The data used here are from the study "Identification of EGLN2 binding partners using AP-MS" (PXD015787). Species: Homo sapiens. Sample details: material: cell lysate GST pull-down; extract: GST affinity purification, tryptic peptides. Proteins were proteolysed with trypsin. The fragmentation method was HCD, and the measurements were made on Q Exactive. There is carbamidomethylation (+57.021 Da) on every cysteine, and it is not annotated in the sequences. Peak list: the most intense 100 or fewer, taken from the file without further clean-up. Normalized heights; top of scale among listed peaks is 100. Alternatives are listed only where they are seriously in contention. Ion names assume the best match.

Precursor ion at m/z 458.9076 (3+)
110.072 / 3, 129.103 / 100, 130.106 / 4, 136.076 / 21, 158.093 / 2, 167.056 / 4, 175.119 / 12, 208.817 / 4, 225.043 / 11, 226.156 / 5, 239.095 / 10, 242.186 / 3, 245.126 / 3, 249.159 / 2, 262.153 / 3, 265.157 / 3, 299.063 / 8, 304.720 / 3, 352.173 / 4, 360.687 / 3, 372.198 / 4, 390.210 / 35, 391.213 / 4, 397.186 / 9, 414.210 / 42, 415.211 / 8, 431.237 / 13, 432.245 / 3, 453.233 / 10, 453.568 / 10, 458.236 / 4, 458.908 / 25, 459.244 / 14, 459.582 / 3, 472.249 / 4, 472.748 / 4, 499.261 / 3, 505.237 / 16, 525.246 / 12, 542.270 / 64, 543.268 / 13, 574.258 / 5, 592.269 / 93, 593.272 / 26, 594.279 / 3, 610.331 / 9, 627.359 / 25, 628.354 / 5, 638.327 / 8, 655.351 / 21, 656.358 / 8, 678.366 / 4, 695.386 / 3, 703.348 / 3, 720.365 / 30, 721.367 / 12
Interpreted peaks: 175.119 y1, 262.153 y2, 390.210 y3, 505.237 y4, 592.269 y5, 720.365 y6, 360.687 y6²⁺, 414.210 b3, 542.270 b4, 655.351 b5, 158.093 y1-NH3, 245.126 y2-NH3, 372.198 y3-H2O, 574.258 y5-H2O, 352.173 y6-NH3²⁺, 472.249 y8-H2O²⁺, 472.748 y8-NH3²⁺, 397.186 b3-NH3, 525.246 b4-NH3, 638.327 b5-NH3, 627.359 a5, 453.233 precursor-NH3³⁺, 458.908 precursor³⁺, 242.186 int(LK), 391.213 y3 M+1, 415.211 b3 M+1, 453.568 precursor-NH3³⁺ M+1, 459.244 precursor³⁺ M+1, 459.582 precursor³⁺ M+2, 543.268 b4 M+1, 593.272 y5 M+1, 594.279 y5 M+2, 656.358 b5 M+1, 721.367 y6 M+1
Possible sequences:
#1 [Carbamyl]-RVDQLKSDQSR: 90%
Modified residues: carbamylation on the N-terminus; Chemical formula: C54H95N21O21; Intensity explained: 71%; Bond coverage: 8 of 10; From protein: Keratin, type II cytoskeletal 1 (KRT1, P04264); Location: 241-251; Taxon: Homo sapiens